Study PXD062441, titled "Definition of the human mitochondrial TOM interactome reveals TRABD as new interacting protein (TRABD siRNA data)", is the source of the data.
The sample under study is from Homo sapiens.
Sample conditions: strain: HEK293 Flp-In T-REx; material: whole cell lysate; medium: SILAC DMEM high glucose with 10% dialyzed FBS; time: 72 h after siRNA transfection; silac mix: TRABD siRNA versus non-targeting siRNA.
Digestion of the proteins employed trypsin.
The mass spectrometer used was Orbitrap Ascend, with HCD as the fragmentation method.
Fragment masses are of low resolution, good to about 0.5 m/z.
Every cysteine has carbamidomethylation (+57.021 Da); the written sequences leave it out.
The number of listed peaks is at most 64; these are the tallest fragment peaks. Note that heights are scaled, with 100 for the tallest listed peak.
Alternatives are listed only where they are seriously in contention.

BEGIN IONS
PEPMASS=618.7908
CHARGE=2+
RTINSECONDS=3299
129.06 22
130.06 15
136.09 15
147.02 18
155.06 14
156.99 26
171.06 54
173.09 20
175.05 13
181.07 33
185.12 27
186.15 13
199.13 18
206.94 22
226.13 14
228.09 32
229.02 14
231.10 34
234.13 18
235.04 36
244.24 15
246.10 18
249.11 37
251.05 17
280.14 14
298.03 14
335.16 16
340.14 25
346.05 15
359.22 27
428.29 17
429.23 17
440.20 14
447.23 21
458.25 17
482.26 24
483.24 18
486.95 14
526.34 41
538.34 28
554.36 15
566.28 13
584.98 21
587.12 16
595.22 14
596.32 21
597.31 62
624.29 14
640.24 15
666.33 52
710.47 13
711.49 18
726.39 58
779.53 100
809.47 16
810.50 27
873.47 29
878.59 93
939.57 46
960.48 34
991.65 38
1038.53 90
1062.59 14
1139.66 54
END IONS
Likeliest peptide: EFSFEAWNAK[Label:13C(6)15N(2)], high
PTMs: a heavy SILAC label on K10
Formula: C52[13C]6H77N11[15N]2O17
Calculated monoisotopic mass: 1235.5702 Da
Precursor mass error: -2.6 ppm
Matched intensity: 20%
Bond coverage: 9 of 9
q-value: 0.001
From protein: General transcription factor II-I (GTF2I, P78347)
Species: Homo sapiens
Stretches of unproven order: none
Fragment assignments: 155.06 (y(1)); 226.13 (y(2)); 340.14 (y(3)); 526.34 (y(4)); 597.31 (y(5)); 726.39 (y(6)); 873.47 (y(7)); 960.48 (y(8)); 554.36 (y(9)^2); 640.24 (b(5)); 249.11 (a(2))